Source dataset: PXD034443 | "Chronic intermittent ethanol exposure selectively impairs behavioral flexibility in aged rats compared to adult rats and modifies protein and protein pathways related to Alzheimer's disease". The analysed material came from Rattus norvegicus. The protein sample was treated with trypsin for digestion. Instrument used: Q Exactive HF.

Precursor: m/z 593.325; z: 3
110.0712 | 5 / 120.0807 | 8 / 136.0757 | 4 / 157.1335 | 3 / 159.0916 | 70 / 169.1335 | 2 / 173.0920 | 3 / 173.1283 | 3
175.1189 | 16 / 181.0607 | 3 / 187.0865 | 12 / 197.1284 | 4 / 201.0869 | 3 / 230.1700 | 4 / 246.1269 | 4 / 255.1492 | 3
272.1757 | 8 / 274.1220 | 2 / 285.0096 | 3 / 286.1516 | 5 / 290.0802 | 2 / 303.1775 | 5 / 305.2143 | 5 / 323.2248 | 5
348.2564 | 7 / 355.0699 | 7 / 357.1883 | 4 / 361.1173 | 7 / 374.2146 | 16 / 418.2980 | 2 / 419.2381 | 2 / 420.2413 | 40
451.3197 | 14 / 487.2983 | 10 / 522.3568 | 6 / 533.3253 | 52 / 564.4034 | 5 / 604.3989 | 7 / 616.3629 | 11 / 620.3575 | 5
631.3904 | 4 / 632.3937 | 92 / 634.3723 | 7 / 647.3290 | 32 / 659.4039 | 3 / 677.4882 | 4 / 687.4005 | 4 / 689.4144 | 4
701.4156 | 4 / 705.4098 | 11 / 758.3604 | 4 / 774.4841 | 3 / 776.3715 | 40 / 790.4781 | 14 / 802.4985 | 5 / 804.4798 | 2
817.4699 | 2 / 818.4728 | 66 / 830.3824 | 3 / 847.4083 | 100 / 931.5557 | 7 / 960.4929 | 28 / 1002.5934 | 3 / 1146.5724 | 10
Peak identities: y1 +R 175.1189, y2 +Q 303.1775, y3 +A 374.2146, y4 +I 487.2983, y5 +C[Carbamidomethyl] 647.3290, y6 +E 776.3715, y7 +A 847.4083, y8 +I 960.4929, y9 +W 1146.5724, b1 +[TMTpro]-N[Deamidated] 420.2413, b2 +I 533.3253, b3 +V 632.3937, b4 +W 818.4728, b5 +I 931.5557, b6 +A 1002.5934, y2-NH3 286.1516, y3-NH3 357.1883, y6-H2O 758.3604, y7-NH3 830.3824, a3 604.3989, a4 790.4781, internal-AE-CO 173.0920, internal-AE 201.0869, internal-C[Carbamidomethyl]I-CO 246.1269, internal-C[Carbamidomethyl]I 274.1220, internal-EC[Carbamidomethyl] 290.0802, internal-AEC[Carbamidomethyl] 361.1173, immonium W 159.0916, intact tag 305.2143
Peptide candidates:
1) [TMTpro]-N[Deamidated]IVWIAEC[Carbamidomethyl]IAQR - high
PTMs: a TMTpro tag on the N-terminus, deamidation on N1 and carbamidomethylation on C8 | Chemical formula: C73[13C]7H129N19[15N]2O22S | Matched intensity: 78% | Bond coverage: 11 of 11 | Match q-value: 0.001 | Source protein: ATPase H+ transporting V0 subunit D1 (Atp6v0d1, F7FFW7) | Residues whose order the peaks leave open: none